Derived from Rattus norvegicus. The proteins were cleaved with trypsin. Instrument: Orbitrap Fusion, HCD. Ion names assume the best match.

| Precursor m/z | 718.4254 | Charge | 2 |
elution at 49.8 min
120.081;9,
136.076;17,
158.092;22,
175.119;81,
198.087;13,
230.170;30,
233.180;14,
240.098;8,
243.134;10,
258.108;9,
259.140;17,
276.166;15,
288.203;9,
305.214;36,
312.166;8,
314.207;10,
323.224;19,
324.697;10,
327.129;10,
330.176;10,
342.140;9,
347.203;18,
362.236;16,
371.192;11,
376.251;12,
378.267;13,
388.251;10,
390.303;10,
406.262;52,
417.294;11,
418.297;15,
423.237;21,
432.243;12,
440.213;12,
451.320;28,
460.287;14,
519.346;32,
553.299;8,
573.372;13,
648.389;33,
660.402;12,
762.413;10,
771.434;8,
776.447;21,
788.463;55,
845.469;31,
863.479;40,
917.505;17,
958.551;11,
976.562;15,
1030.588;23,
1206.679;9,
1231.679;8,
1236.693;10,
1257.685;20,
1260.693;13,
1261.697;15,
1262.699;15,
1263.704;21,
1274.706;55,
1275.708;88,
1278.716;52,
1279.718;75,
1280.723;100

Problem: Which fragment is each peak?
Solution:
175.119: y1 +R
276.166: y2 +T
347.203: y3 +A
460.287: y4 +L
573.372: y5 +L
660.402: y6 +S
788.463: y7 +Q
917.505: y8 +E
1030.588: y9 +I
406.262: b1 +[+304.2071]-T
519.346: b2 +I
648.389: b3 +E
776.447: b4 +Q
863.479: b5 +S
976.562: b6 +L
158.092: y1-NH3
259.140: y2-NH3
330.176: y3-NH3
771.434: y7-NH3
845.469: b5-H2O
958.551: b6-H2O
378.267: a1
314.207: int(SLL)
371.192: int(IEQ)
305.214: whole tag

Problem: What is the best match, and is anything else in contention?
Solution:
1) [+304.2071]-TIEQSLLATR (0.99)

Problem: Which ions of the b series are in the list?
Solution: b1, b2, b3, b4, b5 and b6.

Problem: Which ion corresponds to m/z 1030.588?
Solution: The ion y9 gives the peak at m/z 1030.588; it corresponds to the last 9 residues (IEQSLLATR), charge 1+.

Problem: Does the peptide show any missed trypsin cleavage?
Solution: Missed sites: 0.

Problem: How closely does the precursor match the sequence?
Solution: Using the theoretical m/z of 718.4256, one obtains an error of -0.3 ppm.